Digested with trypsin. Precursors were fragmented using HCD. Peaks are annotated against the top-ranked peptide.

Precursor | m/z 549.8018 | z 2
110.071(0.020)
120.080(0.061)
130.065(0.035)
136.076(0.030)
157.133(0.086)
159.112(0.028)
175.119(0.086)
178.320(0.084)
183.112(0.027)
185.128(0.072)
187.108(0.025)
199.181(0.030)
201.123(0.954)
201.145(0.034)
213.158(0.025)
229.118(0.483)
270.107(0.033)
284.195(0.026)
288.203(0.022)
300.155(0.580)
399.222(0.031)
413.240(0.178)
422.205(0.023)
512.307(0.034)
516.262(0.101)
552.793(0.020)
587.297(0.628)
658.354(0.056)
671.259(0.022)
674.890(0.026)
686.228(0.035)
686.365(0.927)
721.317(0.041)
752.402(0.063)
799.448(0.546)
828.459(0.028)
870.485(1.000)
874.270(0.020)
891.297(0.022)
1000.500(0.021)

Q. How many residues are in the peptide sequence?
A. The peptide is 9 residues long.

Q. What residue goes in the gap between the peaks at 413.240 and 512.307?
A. The observed gap, 99.067, agrees with the residue mass of valine (V), 99.068.

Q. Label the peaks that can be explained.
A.
- y(1) +R, 175.119
- y(2) +I, 288.203
- y(3) +C[+125.0477], 516.262
- y(4) +A, 587.297
- y(5) +V, 686.365
- y(6) +L, 799.448
- y(7) +A, 870.485
- b(2) +DI, 229.118
- b(3) +A, 300.155
- b(4) +L, 413.240
- b(5) +V, 512.307
- a(2), 201.123
- int. IA-CO, 157.133
- int. IA, 185.128
- int. LV, 213.158
- int. ALV, 284.195

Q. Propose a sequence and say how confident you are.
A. DIALVAC[+125.0477]IR
Assignment confidence: secure, 99%

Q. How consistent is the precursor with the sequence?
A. Error -1.2 ppm vs. calculated m/z 549.8024.

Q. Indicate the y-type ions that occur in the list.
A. y1, y2, y3, y4, y5, y6 and y7.

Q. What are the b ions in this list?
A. b2, b3, b4 and b5.

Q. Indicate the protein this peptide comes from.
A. BY PROTMAP: gi|472587856|gb|EMS25352.1| replication factor A2 [Rhodosporidium toruloides NP11] gi|647401642|emb|CDR48019.1| RHTO0S15e05094g1_1 [Rhodosporidium toruloides] (FGENESH: predicted gene_7.329, A0A0K3CGI4, Rhodotorula toruloides), residues 61 to 69 (shared; other genes: 1).